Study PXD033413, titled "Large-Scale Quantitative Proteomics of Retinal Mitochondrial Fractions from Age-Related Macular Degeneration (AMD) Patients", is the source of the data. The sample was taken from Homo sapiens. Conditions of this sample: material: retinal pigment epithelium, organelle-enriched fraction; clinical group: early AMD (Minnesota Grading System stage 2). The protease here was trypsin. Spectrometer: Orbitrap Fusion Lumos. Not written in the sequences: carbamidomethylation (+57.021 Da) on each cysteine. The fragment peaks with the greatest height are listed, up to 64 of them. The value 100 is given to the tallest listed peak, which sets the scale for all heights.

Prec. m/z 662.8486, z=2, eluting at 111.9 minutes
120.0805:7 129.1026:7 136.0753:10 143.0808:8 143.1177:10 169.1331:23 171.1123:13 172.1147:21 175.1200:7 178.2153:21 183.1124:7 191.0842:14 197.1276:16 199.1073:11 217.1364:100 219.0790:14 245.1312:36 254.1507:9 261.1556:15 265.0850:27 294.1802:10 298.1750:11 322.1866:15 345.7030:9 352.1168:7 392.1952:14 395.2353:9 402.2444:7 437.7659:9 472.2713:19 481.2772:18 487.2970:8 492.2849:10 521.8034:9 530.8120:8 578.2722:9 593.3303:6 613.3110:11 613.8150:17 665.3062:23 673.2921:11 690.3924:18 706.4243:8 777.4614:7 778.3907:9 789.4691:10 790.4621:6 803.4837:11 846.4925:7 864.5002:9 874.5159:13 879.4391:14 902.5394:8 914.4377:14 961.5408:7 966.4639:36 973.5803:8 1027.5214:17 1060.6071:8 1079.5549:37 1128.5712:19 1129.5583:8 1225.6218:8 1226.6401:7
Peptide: VPTLLQHLASMD (0.99)
Bonds covered: 9 of 11
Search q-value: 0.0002
Protein match: Retinol-binding protein 3 (RBP3, P10745)
Location: 347-358
Specificity: one end was not made by the enzyme
Fragment annotation: y2 (265.09), a2 (169.13), y10 (1128.57), int PTLLQH (690.39), y9 (1027.52), b2 (197.13), int HLA (322.19), y8 (914.44), b3 (298.18), y11++ (613.31), y6 (673.29), b7 (789.47), b7++ (395.24), b10-H2O++ (521.80), y11 (1225.62), b9++ (487.30), b9 (973.58), b8 (902.54), b10 (1060.61), b10++ (530.81), y3 (352.12)